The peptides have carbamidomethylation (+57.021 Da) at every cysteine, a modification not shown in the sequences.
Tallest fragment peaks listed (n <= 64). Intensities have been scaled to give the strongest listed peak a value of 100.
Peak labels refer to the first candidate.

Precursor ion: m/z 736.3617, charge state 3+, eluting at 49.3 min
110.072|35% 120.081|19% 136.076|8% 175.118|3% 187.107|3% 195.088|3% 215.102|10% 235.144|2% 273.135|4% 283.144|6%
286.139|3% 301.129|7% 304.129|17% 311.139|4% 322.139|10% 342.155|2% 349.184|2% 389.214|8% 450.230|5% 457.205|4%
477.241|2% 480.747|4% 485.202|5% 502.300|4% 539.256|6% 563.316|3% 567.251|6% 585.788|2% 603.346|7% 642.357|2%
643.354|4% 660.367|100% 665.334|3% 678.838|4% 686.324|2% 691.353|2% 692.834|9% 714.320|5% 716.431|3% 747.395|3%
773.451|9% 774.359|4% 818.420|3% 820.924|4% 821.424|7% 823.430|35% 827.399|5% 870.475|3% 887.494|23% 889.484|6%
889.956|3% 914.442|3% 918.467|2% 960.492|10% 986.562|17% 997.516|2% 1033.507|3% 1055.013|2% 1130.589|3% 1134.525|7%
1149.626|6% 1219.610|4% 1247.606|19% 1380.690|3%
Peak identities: 175.118 is y1, 349.184 is y3, 450.230 is y4, 563.316 is y5, 660.367 is y6, 823.430 is y7, 960.492 is y8, 480.747 is y8²⁺, 1130.589 is y10, 1380.690 is y12, 747.395 is y13²⁺, 820.924 is y14²⁺, 215.102 is b2, 286.139 is b3, 567.251 is b6, 714.320 is b7, 827.399 is b8, 914.442 is b9, 539.256 is b10²⁺, 1134.525 is b11, 1247.606 is b12, 692.834 is b13²⁺, 774.359 is b14²⁺, 642.357 is y6-H2O, 187.107 is a2, 686.324 is a7, 1219.610 is a12, 195.088 is GH internal, 273.135 is HY-CO internal, 301.129 is HY internal, 342.155 is GHF internal, 110.072 is immonium H, 120.081 is immonium F, 136.076 is immonium Y, 821.424 is y14²⁺ isotope
Rank 1: VDASGHFLSYGLHYPITSSR
Confidence: fairly confident
PTMs: none | Precursor mass error: -7.9 ppm | Protein's organism: Homo sapiens | Residues the ladder does not order: V1-D2, S4-H6

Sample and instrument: Species: Homo sapiens. Digestion enzyme: trypsin. Fragmentation type: HCD.